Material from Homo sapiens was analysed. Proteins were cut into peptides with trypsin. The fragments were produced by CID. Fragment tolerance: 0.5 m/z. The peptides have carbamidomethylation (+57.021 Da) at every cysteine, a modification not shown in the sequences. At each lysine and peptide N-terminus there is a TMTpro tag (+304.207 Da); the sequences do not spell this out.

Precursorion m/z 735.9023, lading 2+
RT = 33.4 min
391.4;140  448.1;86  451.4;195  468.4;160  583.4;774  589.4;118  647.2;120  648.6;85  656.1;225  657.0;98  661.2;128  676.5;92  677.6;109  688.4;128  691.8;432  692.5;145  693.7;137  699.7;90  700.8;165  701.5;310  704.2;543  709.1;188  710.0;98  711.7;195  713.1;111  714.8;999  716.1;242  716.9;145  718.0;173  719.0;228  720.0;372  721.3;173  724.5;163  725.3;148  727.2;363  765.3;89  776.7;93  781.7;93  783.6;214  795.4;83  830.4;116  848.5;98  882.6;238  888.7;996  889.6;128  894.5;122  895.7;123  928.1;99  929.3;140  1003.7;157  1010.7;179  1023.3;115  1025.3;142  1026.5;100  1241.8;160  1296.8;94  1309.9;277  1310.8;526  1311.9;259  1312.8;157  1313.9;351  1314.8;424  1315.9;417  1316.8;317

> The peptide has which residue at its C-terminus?
R, arginine.

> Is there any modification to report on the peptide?
No modification to report.

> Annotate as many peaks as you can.
y8 = 888.7; b2 = 583.4; precursor-H2O++ = 727.2; b5 = 882.6; b4 or y7-H2O = 783.6; b6 = 1010.7; b1 = 468.4; y9 = 1003.7; y6 = 688.4; y8 13C = 889.6; y5 = 589.4; b9 = 1296.8

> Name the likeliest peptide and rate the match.
- YDSLVQSQAR, probability 0.99

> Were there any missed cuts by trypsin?
None.

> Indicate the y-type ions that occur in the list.
y5, y6, y8 and y9.